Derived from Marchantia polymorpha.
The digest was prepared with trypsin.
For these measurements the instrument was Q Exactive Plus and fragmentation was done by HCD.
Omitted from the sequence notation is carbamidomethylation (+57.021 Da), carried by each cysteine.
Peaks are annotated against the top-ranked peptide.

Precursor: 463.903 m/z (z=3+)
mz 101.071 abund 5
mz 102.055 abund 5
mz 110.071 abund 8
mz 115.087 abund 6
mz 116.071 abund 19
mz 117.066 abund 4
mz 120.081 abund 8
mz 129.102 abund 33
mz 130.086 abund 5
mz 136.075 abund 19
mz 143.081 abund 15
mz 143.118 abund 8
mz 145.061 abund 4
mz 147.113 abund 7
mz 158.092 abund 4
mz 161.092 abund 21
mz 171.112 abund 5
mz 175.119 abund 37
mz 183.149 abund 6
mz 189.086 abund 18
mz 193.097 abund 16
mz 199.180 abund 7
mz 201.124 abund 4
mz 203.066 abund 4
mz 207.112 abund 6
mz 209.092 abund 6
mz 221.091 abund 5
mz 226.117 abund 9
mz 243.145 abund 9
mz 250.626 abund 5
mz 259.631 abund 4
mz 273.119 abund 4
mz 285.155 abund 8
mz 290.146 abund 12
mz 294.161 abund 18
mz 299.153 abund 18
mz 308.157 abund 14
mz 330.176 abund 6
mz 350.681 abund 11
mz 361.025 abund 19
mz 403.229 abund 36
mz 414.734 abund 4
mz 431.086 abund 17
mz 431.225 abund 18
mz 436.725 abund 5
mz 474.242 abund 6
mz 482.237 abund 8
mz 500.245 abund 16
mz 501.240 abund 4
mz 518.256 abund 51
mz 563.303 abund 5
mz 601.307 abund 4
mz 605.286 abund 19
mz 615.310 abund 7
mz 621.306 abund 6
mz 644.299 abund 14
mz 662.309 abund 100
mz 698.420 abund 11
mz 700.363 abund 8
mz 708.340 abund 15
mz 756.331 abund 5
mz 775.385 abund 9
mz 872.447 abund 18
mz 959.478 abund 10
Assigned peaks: {"y1 +R": 175.119, "y2 +D": 290.146, "y3 +L": 403.229, "y5 +SD": 605.286, "y6 +G": 662.309, "y7 +L": 775.385, "y9 +SP": 959.478, "y11^2+ +NK": 601.307, "b2 +ST": 189.086, "b4 +NK": 431.225, "b5 +S": 518.256, "b5^2+": 259.631, "b6 +P": 615.310, "b6^2+": 308.157, "b9 +LGS": 872.447, "b9^2+": 436.725, "y1-NH3": 158.092, "y2-NH3": 273.119, "y6-H2O": 644.299, "b4-H2O^2+": 207.112, "b5-H2O": 500.245, "b5-H2O^2+": 250.626, "b6-H2O^2+": 299.153, "a2": 161.092, "int. GS-CO": 117.066, "int. LG-CO": 143.118, "int. GS": 145.061, "int. LG": 171.112, "int. SD": 203.066, "int. NK": 243.145, "int. NKS": 330.176}
Best candidate: STNKSPLGSDLDR 0.99
Monoisotopic mass: 1388.6896 Da; Matched intensity: 60%; Bond coverage: 10 of 12; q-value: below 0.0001; Protein match: Chlorophyll a-b binding protein, chloroplastic (AXG93_3036s1330, A0A176WA68); Residues: 197-209; Taxon: Marchantia polymorpha